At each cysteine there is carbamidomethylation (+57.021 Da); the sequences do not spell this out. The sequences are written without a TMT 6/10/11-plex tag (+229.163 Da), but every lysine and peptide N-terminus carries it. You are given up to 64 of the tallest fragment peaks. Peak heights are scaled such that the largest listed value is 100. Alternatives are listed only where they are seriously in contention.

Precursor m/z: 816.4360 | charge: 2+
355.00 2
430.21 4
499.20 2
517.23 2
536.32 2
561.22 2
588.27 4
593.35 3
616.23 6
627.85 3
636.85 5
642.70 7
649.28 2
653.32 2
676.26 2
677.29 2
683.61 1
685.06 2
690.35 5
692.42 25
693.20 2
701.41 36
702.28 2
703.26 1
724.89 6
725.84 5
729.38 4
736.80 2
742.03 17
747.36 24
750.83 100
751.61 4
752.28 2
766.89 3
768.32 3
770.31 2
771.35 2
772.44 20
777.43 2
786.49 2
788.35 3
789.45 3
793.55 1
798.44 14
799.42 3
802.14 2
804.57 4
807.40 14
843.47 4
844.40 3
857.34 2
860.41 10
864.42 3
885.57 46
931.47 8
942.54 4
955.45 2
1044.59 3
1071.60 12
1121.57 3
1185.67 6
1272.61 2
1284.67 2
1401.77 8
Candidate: ASAELALGENSEVL
Confidence: 99%
Elemental formula: C67[13C]4H119N16[15N]O26 | Calculated mass: 1630.8617 Da | Bonds covered: 9 of 13 | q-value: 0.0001 | Measured neutral mass: 1630.857 Da | Residues the ladder does not order: A1-E4, V13-L14
Peaks accounted for:
885.57: b7
701.41: b5
747.36: y7
772.44: b6
807.40: precursor-H2O 2+
1071.60: b9
860.41: y8
1401.77: b12
931.47: y9
1185.67: b10
690.35: y6
729.38: y7-H2O
942.54: b8
843.47: y8-NH3
588.27: b4
430.21: y4-NH3
1044.59: y10
561.22: y5
702.28: b5 iso1
1272.61: b11

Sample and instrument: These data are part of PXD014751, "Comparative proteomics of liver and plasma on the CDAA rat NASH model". Sample species: Rattus norvegicus. Experimental condition: strain: Han Wistar (RjHan:WI); time: 12 weeks on diet; diet: CDAA and CSAA animals mixed in one TMT plex. The protein sample was treated with trypsin for digestion. Mass spectrometer Orbitrap Fusion Lumos, fragmentation CID. Low-resolution MS/MS; allow 0.5 m/z on fragment masses.